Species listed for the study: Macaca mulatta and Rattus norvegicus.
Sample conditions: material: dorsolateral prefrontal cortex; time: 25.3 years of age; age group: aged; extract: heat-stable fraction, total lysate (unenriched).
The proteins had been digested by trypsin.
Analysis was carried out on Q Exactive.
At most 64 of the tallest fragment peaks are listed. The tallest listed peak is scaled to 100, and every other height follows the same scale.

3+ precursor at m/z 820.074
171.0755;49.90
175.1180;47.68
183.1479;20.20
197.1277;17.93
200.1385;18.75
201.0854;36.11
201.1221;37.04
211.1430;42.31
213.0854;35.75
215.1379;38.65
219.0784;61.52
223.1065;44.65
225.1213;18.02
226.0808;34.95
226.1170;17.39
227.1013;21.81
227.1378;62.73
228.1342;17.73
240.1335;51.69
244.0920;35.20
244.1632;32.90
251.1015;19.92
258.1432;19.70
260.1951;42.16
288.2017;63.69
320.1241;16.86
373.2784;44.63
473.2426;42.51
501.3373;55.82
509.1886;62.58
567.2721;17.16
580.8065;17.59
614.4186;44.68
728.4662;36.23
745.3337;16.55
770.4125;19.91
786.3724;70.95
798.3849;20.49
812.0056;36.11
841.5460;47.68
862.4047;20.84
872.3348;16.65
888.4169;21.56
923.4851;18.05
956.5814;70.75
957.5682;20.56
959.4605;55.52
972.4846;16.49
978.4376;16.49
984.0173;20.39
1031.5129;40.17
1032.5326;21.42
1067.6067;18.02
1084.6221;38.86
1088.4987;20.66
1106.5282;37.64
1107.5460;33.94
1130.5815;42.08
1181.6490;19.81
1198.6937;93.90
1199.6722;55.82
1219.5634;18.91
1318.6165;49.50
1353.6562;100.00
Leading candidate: YSSSGYSSAEQINQDLNIQLLK, 90%
Modifications: none
Bonds covered: 9 of 21
Neutral mass: 2457.200 Da
Annotated peaks: {"260.1951": "y2", "373.2784": "y3", "501.3373": "y4", "614.4186": "y5", "728.4662": "y6", "841.5460": "y7", "956.5814": "y8", "1084.6221": "y9", "251.1015": "b2", "1067.6067": "y9-17", "1181.6490": "y10-17", "320.1241": "b3-18", "872.3348": "b9-18", "223.1065": "a2"}